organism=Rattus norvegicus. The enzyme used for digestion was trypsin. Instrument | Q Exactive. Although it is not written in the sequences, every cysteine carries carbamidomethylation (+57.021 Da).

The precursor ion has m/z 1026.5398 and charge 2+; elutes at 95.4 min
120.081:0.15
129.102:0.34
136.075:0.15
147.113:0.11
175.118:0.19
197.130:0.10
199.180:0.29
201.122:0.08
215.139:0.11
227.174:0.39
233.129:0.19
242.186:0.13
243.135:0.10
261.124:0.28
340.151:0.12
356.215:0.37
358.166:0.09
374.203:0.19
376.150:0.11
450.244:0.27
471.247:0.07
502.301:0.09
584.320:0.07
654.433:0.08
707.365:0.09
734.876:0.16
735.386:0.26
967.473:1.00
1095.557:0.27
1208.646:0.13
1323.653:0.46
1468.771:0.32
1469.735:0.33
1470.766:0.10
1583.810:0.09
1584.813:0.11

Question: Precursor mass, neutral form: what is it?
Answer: It is 2051.065 Da, since (m/z − 1.00728) × 2 gives that value.

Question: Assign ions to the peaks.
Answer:
y8	967.473
b2	227.174
b3	356.215
y12	1468.771
a2	199.180
int PY	261.124
y9	1095.557
y3	450.244
int PYL	374.203
int PY-CO	233.129
y1	175.118
y12++	734.876
Imm-F	120.081
Imm-Y	136.075
int LK	242.186
y10	1208.646
int DPY	376.150
int LE-CO	215.139
b14-H2O	1584.813
b13-NH3	1470.766
int LE	243.135
y13	1583.810
int PYLK	502.301
int LEID	471.247
b5	584.320

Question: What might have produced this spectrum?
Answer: LLEIDPYLKPYAADFQR (prob. 0.99)

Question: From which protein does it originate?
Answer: 1,4-alpha-glucan branching enzyme (Gbe1, A0A0G2JTB2), residues 31 to 47.

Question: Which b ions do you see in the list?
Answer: b2, b3 and b5.